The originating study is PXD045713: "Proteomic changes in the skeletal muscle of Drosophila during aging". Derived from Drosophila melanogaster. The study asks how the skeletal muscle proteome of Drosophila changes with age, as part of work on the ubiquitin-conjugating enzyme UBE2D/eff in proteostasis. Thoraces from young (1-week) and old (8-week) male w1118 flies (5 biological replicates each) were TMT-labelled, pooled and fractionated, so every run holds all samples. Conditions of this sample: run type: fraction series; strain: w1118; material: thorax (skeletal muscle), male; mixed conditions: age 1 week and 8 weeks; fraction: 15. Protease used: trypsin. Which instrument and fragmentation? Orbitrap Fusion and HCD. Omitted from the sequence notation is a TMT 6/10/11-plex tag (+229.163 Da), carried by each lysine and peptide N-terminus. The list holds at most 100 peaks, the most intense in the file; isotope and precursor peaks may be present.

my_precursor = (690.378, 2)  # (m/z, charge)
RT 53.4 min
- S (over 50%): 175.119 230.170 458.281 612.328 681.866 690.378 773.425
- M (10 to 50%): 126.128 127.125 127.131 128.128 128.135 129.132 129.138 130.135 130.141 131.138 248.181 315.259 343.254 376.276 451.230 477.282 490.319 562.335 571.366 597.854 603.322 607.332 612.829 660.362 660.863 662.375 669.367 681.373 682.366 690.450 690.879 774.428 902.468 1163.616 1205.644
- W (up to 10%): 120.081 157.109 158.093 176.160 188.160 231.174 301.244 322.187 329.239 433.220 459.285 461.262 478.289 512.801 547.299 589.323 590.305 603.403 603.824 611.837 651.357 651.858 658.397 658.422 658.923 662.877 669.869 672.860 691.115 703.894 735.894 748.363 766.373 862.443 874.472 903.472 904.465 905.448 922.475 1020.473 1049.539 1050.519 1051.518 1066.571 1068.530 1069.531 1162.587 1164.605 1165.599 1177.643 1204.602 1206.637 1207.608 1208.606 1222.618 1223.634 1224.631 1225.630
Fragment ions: 175.119 = y1 +R; 607.332 = y4 +EFR; 922.475 = y7 +ISD; 343.254 = b1 +L; 458.281 = b2 +D; 571.366 = b3 +I; 658.397 = b4 +S; 773.425 = b5 +D; 902.468 = b6 +E; 1049.539 = b7 +F; 1205.644 = b8 +R; 603.322 = b8²⁺; 157.109 = y1-H2O; 158.093 = y1-NH3; 461.262 = y3-NH3; 589.323 = y4-H2O; 590.305 = y4-NH3; 905.448 = y7-NH3; 1020.473 = y8-NH3; 315.259 = a1; 874.472 = a6; 1177.643 = a8; 681.373 = prec-H2O²⁺; 681.866 = prec-NH3²⁺; 690.378 = prec²⁺; 433.220 = EFR internal; 120.081 = imm F; 230.170 = intact tag; 126.128 = reporter ion; 127.125 = reporter ion; 127.131 = reporter ion; 128.128 = reporter ion; 128.135 = reporter ion; 129.132 = reporter ion; 129.138 = reporter ion; 130.135 = reporter ion; 130.141 = reporter ion; 131.138 = reporter ion; 231.174 = intact tag M+1; 459.285 = b2 M+1; 603.824 = b8²⁺ M+1; 682.366 = prec-NH3²⁺ M+1; 690.879 = prec²⁺ M+1; 774.428 = b5 M+1; 903.472 = b6 M+1; 1206.637 = b8 M+1
Likeliest peptide: LDISDEFRR, confident
Modified residues: only the fixed ones
Calculated monoisotopic mass: 1378.7408 Da
Matched intensity: 68%
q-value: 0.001
Protein match: AT21416p (Past1, Q8T8W3)
Location: 197-205
Precursor neutral mass: 1378.741 Da
Residues whose order the peaks leave open: none